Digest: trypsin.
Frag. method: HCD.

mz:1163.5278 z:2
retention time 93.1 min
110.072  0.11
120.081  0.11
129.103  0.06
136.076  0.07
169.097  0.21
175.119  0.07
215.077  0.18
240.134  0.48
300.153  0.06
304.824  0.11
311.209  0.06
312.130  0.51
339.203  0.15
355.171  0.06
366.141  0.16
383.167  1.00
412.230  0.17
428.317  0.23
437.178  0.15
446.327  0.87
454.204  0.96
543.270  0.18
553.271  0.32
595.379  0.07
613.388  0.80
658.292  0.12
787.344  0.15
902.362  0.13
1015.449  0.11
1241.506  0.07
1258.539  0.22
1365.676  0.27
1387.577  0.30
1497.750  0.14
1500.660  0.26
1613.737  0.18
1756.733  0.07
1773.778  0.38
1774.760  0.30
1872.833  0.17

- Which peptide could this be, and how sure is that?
    (+43.01)-GNPAAVC(+57.02)LLENELDEDMHQK: 99%

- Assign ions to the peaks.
  y3 = 412.230, y4 = 543.270, y5 = 658.292, y6 = 787.344, y7 = 902.362, y8 = 1015.449, y10 = 1258.539, y11 = 1387.577, y12 = 1500.660, y13 = 1613.737, y14 = 1773.778, y15 = 1872.833, b2 = 215.077, b3 = 312.130, b4 = 383.167, b5 = 454.204, b6 = 553.271, y1-H2O = 129.103, y10-NH3 = 1241.506, y14-NH3 = 1756.733, b4-NH3 = 366.141, b5-NH3 = 437.178, a4 = 355.171, internal-PA = 169.097, internal-PAA = 240.134, internal-PAAV = 339.203, imm(H) = 110.072

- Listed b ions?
  b2, b3, b4, b5 and b6.

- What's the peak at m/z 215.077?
  The ion b2 accounts for m/z 215.077: the first 2 residues (GN), charge 1+.